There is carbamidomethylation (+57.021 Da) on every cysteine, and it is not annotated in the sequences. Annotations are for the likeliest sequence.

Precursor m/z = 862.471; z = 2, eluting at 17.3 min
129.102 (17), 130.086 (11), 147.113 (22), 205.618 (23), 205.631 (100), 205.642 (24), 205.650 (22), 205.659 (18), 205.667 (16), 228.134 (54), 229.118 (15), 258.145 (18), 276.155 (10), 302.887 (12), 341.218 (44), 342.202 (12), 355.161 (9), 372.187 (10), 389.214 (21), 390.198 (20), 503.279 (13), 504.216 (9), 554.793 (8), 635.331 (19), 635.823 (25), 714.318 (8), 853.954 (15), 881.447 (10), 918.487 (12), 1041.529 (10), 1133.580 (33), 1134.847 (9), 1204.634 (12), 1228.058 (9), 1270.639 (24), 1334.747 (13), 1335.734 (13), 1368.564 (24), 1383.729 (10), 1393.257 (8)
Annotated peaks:
147.113,y1
276.155,y2
390.198,y3
503.279,y4
918.487,y8
1133.580,y10
1270.639,y11
635.823,y11++
1383.729,y12
228.134,b2
341.218,b3
554.793,b10++
1334.747,b12
129.102,y1-H2O
130.086,y1-NH3
258.145,y2-H2O
372.187,y3-H2O
1204.634,b11-NH3
853.954,parent-NH3++
Proposed peptides:
1) VQLLHSQNTSLINT[+27.9949]K	very likely, 90%
Modifications: formylation on T14
Theoretical neutral mass: 1722.9264 Da
Bond coverage: 10 of 14
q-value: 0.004
Taxon: Mus musculus
Precursor neutral mass: 1722.927 Da
Order not fixed by the main ion series: V1-Q2, S6-Q7, N8-S10

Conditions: Source species: Mus musculus. The sample: treatment: IgG control pull-down. The digest was prepared with trypsin. Precursors were fragmented using HCD; instrument: Q Exactive.